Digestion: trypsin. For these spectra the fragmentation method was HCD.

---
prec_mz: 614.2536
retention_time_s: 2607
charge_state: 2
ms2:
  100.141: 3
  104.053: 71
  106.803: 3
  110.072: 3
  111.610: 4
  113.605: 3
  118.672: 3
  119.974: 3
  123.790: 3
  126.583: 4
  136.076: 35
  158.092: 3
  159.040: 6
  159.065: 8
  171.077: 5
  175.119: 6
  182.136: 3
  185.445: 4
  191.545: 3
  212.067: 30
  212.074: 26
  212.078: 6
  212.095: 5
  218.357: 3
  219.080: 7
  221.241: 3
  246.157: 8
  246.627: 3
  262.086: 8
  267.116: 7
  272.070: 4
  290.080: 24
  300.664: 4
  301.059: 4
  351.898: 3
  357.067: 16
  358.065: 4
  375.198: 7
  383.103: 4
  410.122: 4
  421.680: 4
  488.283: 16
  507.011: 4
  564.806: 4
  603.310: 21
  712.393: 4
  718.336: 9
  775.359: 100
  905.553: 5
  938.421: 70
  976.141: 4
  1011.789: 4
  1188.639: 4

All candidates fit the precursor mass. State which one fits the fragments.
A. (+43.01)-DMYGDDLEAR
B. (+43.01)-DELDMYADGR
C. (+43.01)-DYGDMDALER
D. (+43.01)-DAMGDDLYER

A, that is, (+43.01)-DMYGDDLEAR. Tally of matched b and y ions: 10 for A, 2 for B, 4 for C and 2 for D.

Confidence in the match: almost certain, 99%
Annotation: 775.359 is y7, 104.053 is Imm-M, 938.421 is y8, 136.076 is Imm-Y, 290.080 is b2, 603.310 is y5, 488.283 is y4, 718.336 is y6, 262.086 is a2, 246.157 is y2, 375.198 is y3, 175.119 is y1, 159.040 is b1, 272.070 is b2-H2O, 158.092 is y1-NH3